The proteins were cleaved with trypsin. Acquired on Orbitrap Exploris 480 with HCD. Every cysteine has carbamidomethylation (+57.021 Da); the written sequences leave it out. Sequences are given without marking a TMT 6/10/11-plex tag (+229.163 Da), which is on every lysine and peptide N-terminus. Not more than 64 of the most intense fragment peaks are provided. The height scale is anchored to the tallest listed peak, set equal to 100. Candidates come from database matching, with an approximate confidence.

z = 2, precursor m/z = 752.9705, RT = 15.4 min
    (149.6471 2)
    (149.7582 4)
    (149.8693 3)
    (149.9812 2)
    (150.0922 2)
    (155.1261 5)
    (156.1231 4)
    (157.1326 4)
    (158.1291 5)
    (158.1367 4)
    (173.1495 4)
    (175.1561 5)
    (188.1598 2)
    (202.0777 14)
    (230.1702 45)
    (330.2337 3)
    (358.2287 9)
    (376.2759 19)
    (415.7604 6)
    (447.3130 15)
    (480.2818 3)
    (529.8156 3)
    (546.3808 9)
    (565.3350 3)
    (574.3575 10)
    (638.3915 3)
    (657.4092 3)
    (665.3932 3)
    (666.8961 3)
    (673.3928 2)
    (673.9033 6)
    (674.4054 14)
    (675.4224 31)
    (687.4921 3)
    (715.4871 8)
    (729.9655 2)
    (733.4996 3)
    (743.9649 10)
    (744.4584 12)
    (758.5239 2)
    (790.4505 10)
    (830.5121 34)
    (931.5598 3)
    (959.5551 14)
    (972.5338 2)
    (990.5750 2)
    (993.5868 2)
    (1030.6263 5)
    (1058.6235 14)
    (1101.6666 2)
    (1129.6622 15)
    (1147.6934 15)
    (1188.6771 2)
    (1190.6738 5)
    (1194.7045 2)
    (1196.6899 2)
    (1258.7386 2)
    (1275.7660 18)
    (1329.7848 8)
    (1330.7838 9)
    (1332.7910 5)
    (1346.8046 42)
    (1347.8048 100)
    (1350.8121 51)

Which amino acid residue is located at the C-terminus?
Residue: lysine (K).

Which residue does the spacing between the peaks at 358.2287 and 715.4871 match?
The match is lysine (K) with a TMT 6/10/11-plex tag: gap 357.2584, residue mass 357.2579.

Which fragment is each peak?
whole tag at 230.1702, a1 at 330.2337, b1 at 358.2287, y1 at 376.2759, y2 at 447.3130, b4 2+ at 480.2818, b5 2+ at 529.8156, y3 at 546.3808, b6 2+ at 565.3350, y6 2+ at 574.3575, y4-H2O at 657.4092, y4 at 675.4224, a2 at 687.4921, b2 at 715.4871, precursor-H2O 2+ at 743.9649, precursor-NH3 2+ at 744.4584, y5 at 790.4505, b3 at 830.5121, a4 at 931.5598, b4 at 959.5551, a5 at 1030.6263, b5 at 1058.6235, a6 at 1101.6666, b6 at 1129.6622

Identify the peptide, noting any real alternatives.
1) QKDEVAK: 0.99

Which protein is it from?
Dihydrolipoamide acetyltransferase component of pyruvate dehydrogenase complex (EG352_04380, A0AAD0YYC0, Chryseobacterium indologenes), residues 63 to 69 (not unique: other genes encoding it, 4).

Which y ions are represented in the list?
y1, y2, y3, y4, y5 and y6.